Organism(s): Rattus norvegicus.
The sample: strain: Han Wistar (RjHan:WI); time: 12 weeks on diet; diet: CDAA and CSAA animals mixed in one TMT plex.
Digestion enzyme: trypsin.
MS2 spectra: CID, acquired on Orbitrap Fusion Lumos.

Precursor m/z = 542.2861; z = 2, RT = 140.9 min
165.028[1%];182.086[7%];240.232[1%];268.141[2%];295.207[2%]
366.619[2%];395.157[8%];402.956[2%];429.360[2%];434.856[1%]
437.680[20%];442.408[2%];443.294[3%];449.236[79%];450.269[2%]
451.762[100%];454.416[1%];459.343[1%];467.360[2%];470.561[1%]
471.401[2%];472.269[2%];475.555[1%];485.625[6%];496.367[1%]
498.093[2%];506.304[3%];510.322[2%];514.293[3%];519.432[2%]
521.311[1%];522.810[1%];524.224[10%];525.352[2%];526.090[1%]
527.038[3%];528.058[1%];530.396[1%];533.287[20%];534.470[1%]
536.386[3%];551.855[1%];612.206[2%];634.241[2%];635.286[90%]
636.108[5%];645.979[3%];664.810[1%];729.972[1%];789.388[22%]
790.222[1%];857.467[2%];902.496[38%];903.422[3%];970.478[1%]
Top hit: [+229.1629]-NQYPGLY
Certainty: fairly confident, 95%
Formula: C48[13C]4H75N10[15N]O14
Monoisotopic mass: 1082.5600 Da
Mass error: -2.1 ppm
Share of listed intensity explained: 35%
Bonds covered: 4 of 6
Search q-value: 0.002
Protein's organism: Rattus norvegicus
Order not fixed by the main ion series: N1-Q2, P4-G5
Labelled peaks:
mz,ion
182.086,y1
449.236,y4
472.269,b2
533.287,precursor-18(2+)
789.388,b5
902.496,b6